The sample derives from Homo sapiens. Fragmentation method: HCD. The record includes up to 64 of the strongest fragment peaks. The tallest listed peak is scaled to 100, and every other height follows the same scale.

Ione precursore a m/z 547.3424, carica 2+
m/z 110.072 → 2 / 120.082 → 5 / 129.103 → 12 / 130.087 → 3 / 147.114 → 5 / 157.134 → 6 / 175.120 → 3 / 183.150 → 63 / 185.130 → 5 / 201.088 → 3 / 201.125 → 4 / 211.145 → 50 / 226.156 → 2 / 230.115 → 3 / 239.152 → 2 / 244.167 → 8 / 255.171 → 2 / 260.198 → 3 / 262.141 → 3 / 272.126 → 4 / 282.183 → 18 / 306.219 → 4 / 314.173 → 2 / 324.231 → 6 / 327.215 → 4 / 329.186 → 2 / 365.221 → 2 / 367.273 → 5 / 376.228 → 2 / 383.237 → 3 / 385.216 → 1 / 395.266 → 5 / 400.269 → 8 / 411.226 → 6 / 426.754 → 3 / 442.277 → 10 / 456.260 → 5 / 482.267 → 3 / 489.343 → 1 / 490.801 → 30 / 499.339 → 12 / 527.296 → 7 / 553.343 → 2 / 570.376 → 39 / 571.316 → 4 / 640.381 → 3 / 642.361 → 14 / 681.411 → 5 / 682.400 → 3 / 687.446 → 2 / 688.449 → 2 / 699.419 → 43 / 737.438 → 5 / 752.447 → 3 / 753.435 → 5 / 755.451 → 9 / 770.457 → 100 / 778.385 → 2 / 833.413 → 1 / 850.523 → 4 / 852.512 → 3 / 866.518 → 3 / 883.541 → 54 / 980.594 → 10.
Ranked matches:
  LPLAEAVRPK - 99%
PTMs: none
Formula: C50H88N14O13
Calculated monoisotopic mass: 1092.6655 Da
Error: +4.3 ppm
Cleavages seen: 9 of 9
Protein match: Synapse-associated protein 1 (SYAP1, Q96A49)
Neutral mass: 1092.670 Da
Residues whose order the peaks leave open: none
Fragment assignments:
129.10: y1-H2O
130.09: y1-NH3
147.11: y1
157.13: int LA-CO
183.15: a2
185.13: int LA
201.09: int AE
211.15: b2
226.16: y2-H2O
244.17: y2
272.13: int AEA
282.18: int PLA
306.22: b3-H2O
314.17: int LAE
324.23: b3
327.22: int AVR
367.27: a4
395.27: b4
400.27: y3
411.23: int PLAE
442.28: y8^2
456.26: int EAVR
482.27: int PLAEA
490.80: y9^2
499.34: y4
570.38: y5
681.41: y6-H2O
699.42: y6
752.45: y7-H2O
753.44: y7-NH3
770.46: y7
850.52: b8
866.52: y8-NH3
883.54: y8
980.59: y9